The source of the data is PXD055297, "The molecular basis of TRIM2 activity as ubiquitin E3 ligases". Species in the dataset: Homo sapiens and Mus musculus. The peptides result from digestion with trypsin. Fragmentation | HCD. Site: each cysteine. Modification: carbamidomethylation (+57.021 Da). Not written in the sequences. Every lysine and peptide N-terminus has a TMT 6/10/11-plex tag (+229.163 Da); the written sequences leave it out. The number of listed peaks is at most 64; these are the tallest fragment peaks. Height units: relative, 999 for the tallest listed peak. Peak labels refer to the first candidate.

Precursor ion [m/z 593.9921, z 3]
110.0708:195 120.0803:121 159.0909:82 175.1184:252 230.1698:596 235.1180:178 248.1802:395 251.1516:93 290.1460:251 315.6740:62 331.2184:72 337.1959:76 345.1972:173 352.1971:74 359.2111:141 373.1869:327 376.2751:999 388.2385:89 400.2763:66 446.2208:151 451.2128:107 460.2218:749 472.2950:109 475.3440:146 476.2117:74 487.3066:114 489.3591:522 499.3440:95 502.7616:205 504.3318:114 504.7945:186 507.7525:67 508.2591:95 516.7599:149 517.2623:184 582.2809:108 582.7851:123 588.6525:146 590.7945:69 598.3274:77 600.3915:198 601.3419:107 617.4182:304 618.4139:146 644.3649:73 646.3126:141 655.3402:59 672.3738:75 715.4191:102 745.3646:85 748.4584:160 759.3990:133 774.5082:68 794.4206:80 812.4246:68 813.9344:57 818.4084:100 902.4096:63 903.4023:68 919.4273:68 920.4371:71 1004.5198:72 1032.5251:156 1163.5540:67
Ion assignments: tag ion at 230.1698, b2^2+ at 251.1516, b3^2+ at 315.6740, b4^2+ at 373.1869, y1 at 376.2751, b6-H2O^2+ at 451.2128, b6^2+ at 460.2218, y2 at 489.3591, b7-H2O^2+ at 507.7525, b7^2+ at 516.7599, b7^2+ 13C at 517.2623, b8^2+ at 582.2809, b8^2+ 13C at 582.7851, y3-NH3 at 600.3915, y3 at 617.4182, b9^2+ at 646.3126, b4 at 745.3646, y4 at 748.4584, b6-NH3 at 902.4096, b6 at 919.4273, b6 13C at 920.4371, b8 at 1163.5540
Top hit: RDEDSSLMQLK, probability 99%
Mass error: -3.2 ppm
Intensity explained: 51%
Backbone bonds with an ion: 8 of 10